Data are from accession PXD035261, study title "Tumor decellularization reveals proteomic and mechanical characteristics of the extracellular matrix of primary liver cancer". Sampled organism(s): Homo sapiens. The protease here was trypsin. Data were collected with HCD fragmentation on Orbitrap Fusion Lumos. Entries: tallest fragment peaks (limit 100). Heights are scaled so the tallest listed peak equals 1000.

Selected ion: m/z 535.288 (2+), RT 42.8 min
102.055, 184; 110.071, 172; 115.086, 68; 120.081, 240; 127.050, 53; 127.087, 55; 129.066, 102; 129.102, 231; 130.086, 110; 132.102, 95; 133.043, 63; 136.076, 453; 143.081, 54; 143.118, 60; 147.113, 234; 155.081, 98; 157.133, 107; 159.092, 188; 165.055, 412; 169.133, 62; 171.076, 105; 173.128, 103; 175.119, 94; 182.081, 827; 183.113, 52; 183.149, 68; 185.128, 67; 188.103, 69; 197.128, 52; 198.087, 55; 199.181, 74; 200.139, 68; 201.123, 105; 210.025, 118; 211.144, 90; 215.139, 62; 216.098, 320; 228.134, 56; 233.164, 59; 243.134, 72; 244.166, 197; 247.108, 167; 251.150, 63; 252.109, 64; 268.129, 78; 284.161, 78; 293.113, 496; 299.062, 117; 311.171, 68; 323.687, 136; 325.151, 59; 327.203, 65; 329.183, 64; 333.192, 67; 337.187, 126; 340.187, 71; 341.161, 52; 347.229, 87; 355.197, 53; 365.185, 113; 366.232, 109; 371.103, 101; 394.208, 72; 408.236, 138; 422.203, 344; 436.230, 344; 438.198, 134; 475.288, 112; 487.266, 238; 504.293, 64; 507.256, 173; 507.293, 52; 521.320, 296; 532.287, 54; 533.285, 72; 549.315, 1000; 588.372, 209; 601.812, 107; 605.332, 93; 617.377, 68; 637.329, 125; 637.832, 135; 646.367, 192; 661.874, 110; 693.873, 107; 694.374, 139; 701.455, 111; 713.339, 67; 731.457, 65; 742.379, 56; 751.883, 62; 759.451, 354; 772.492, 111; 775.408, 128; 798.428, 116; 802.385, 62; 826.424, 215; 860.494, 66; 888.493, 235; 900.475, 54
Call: ALNHLPLEY
Match probability: 0.99
Other possibilities: none
PTMs: none
Bond coverage: 6 of 8
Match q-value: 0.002
From protein: Complement component C6 (C6, P13671)
Protein positions: 341-349
Taxon: Homo sapiens
Precursor neutral mass: 1068.561 Da
Order not fixed by the main ion series: A1-L2, N3-H4
Explained peaks: 102.06 is imm. E, 110.07 is imm. H, 136.08 is imm. Y, 157.13 is a_2, 182.08 is y_1, 185.13 is b_2, 293.11 is y_2-H2O, 323.69 is b_6++, 340.19 is PLE internal, 408.24 is a_4, 436.23 is b_4, 521.32 is a_5, 532.29 is b_5-NH3, 549.32 is b_5, 646.37 is b_6, 731.46 is a_7, 759.45 is b_7, 860.49 is a_8, 888.49 is b_8